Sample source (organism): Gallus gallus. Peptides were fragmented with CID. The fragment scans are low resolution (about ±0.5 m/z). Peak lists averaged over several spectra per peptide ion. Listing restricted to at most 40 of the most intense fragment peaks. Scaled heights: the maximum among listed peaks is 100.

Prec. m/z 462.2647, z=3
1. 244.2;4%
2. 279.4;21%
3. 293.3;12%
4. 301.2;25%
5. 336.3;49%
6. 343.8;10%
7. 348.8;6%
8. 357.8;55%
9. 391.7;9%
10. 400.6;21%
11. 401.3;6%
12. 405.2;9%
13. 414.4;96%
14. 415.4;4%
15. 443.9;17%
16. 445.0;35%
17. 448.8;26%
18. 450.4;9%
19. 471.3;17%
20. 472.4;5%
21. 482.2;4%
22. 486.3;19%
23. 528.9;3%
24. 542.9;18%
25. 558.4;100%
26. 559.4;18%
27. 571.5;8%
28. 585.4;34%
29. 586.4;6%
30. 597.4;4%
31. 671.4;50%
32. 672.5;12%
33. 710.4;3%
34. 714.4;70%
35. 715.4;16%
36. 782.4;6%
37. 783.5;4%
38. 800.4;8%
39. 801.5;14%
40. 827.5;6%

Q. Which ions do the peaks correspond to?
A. y2+ at 244.2; y3+ at 301.2; y5+ at 471.3; y7+ at 671.4; y7++ at 336.3; y8+ at 800.4; y8++ at 400.6; y9++ at 450.4; b5+ at 585.4; b5++ at 293.3; b6+ at 714.4; b6++ at 357.8; b7+ at 827.5; b10++ at 542.9; b11++ at 571.5; y8-H2O++ at 391.7; b6-H2O++ at 348.8; b8-H2O++ at 448.8; b7++ or y4+ at 414.4; b4+ or b9++ at 486.3; y11++ or y6+ at 558.4; y5+ isotope at 472.4; b5+ isotope at 586.4; y7+ isotope at 672.5; b6+ isotope at 715.4

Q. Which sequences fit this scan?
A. IRSEVEISGIGPK
P(correct): 99%